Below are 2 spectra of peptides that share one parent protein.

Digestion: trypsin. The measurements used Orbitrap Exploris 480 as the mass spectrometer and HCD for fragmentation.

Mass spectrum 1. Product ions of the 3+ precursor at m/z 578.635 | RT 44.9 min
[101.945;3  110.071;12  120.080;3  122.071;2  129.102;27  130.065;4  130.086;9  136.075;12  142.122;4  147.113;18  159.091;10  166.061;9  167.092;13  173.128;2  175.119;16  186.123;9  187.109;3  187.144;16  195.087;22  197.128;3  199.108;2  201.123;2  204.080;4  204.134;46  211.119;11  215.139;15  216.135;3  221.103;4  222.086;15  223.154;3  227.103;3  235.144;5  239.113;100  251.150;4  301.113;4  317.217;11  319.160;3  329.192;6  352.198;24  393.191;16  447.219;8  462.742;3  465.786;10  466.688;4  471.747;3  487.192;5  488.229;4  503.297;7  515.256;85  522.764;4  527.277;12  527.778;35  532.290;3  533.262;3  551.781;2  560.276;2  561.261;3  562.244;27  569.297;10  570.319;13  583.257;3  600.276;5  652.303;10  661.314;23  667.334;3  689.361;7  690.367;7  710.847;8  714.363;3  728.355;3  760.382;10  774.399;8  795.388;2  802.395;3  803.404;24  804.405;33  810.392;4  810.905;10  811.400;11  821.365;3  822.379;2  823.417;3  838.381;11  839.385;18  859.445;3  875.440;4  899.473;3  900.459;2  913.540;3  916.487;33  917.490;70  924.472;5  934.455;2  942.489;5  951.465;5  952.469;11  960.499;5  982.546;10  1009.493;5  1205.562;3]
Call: ITVSKDNTTIVN(+0.98)GAGDK, fairly high, 95% / ITVSKDNTTIVN(+0.98)GADGK, very low, 5%
These differ by one swap of neighbours.
Peaks accounted for (best match): 147.11 [y1]; 319.16 [y3]; 447.22 [y5]; 562.24 [y6]; 661.31 [y7]; 774.40 [y8]; 875.44 [y9]; 1205.56 [y12]; 667.33 [y13^2]; 710.85 [y14^2]; 760.38 [y15^2]; 810.91 [y16^2]; 215.14 [b2]; 859.45 [b8]; 960.50 [b9]; 129.10 [y1-H2O]; 130.09 [y1-NH3]; 802.40 [y16-NH3^2]; 197.13 [b2-H2O]; 942.49 [b9-H2O]; 471.75 [b9-H2O^2]; 187.14 [a2]; 811.40 [y16^2 M+1]

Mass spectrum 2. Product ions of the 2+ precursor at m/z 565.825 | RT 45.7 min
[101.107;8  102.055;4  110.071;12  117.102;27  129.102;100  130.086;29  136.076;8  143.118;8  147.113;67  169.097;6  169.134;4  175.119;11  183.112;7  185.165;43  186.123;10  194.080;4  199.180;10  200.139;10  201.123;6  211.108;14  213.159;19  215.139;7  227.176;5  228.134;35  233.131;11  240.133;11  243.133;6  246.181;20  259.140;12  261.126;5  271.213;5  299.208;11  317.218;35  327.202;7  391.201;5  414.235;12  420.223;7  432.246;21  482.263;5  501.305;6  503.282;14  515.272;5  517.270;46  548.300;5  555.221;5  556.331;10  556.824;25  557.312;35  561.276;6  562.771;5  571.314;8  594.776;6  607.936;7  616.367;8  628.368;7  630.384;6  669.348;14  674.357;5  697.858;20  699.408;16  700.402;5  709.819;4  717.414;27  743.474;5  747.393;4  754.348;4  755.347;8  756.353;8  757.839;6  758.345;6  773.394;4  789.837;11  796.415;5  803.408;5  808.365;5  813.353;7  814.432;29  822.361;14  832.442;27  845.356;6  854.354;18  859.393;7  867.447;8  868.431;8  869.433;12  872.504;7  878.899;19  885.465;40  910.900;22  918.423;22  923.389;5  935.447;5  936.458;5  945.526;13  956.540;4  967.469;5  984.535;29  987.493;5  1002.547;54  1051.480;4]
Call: KGIDTLAN(+0.98)AVK, high, 99%
Peaks accounted for: 147.11 [y1]; 246.18 [y2]; 317.22 [y3]; 432.25 [y4]; 503.28 [y5]; 616.37 [y6]; 717.41 [y7]; 832.44 [y8]; 945.53 [y9]; 1002.55 [y10]; 186.12 [b2]; 299.21 [b3]; 414.24 [b4]; 628.37 [b6]; 699.41 [b7]; 814.43 [b8]; 885.47 [b9]; 984.54 [b10]; 129.10 [y1-H2O]; 130.09 [y1-NH3]; 169.10 [b2-NH3]; 796.42 [b8-H2O]; 101.11 [a1]; 271.21 [a3]; 956.54 [a10]; 556.82 [precursor-H2O^2]; 557.31 [precursor-NH3^2]; 215.14 [internal TL]

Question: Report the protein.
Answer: Chaperonin GroEL (groL, A0A414L7M1, Bacteroides intestinalis).

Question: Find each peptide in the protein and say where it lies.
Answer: KGIDTLANAVK (17-27), ITVSKDNTTIVNGAGDK (323-339).

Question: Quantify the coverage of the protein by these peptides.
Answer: 5% (28 of 545 residues).